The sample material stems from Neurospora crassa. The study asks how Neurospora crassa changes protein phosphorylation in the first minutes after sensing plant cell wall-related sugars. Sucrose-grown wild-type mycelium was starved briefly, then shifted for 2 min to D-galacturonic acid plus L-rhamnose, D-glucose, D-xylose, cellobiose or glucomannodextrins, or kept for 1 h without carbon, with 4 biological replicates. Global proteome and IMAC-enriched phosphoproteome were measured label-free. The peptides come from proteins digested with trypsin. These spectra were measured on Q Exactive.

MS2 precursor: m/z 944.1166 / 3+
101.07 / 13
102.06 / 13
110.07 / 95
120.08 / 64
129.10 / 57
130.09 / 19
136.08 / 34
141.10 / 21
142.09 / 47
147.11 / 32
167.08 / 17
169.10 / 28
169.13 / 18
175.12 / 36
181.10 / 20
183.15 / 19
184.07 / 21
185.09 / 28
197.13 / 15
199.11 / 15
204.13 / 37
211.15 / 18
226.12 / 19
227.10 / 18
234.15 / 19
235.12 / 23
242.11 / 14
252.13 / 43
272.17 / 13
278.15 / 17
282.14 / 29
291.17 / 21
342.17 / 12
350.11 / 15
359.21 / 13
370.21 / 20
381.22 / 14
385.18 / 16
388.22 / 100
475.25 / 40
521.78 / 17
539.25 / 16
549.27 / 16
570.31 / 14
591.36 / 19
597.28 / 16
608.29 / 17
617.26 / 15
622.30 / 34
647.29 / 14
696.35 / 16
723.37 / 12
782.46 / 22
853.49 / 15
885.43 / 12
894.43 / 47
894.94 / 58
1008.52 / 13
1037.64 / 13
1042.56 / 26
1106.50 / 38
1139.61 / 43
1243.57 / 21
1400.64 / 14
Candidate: (ac)-AAPMPHPYQAHVPAT(ph)PPPEQPLFSK
Probability: 99%
PTMs: acetylation on the N-terminus and phosphorylation on T15 | Formula: C128H189N32O37PS | Precursor error: -2.5 ppm | Matched intensity: 50% | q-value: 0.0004 | Measured neutral mass: 2829.328 Da
Labelled peaks:
mz,ion
101.07,Q immonium
102.06,E immonium
110.07,H immonium
120.08,F immonium
129.10,y1-18
130.09,y1-17
136.08,Y immonium
147.11,y1
167.08,b2-18
185.09,b2
234.15,y2
282.14,b3
350.11,PAT(ph) internal
381.22,y3
521.78,y9^2
549.27,PPPEQ internal
570.31,y10^2
591.36,y5
597.28,PYQAH internal
622.30,b11^2
647.29,b6
696.35,PYQAHV internal
894.43,b17-98^2
894.94,b17-98^2 13C
1042.56,y9
1106.50,b10
1139.61,y10
1243.57,b11